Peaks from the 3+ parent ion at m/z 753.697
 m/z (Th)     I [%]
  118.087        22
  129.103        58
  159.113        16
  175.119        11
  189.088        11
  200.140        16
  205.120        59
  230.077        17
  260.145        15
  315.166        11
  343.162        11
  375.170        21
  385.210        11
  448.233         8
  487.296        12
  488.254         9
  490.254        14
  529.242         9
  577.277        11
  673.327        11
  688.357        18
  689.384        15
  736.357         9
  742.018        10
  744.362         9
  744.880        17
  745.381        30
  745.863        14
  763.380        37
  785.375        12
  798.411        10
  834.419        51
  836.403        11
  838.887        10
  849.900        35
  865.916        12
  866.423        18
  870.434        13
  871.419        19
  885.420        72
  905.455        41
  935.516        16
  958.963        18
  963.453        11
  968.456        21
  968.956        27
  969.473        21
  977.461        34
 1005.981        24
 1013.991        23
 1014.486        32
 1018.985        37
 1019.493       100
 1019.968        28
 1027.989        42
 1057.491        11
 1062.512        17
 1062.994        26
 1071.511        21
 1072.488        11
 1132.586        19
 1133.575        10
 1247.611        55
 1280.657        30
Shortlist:
1. GGDLWLRPGSGSDRDEAPSTSV 90%
Bonds covered: 9 of 21 | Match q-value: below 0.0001 | Source protein: Multimeric flavodoxin WrbA (DEACI_2590, A0A8S0W8M1) | Residues: 270-291 | Taxon: Acididesulfobacillus acetoxydans | Precursor neutral mass: 2258.069 Da | Order not fixed by the main ion series: G1-D3, L6-D15, P18-S19
Fragment matches:
118.087,y1
205.120,y2
230.077,b3
315.166,a4
343.162,b4
490.254,y5
529.242,b5
785.375,b15^2+
849.900,b16^2+
865.916,y17^2+
866.423,y17^2+ iso1
885.420,b17^2+
958.963,y18^2+
968.456,b19-H2O^2+
968.956,b19-NH3^2+
977.461,b19^2+
1018.985,b20-H2O^2+
1027.989,b20^2+
1062.994,b21-NH3^2+
1071.511,b21^2+
Likely co-fragmented peptide: MKDLNAASVEAAMR, 2+, precursor 753.88. Ions: y1 175.119, b2 260.145, b3 375.170, y4 448.233, b4 488.254, y5 577.277, y7 763.380, y8 834.419, y9 905.455, y10 1019.493, y11 1132.586, y12 1247.611

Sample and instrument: The analysed material came from Acididesulfobacillus acetoxydans. Recorded for this sample: strain: DSM 29876; material: cells; medium: anoxic basal medium with glycerol and yeast extract; time: mid-exponential phase; treatment: nitrate as electron acceptor (20 mM nitrate). Cleavage enzyme: trypsin. Acquired on Orbitrap Exploris 480 with HCD.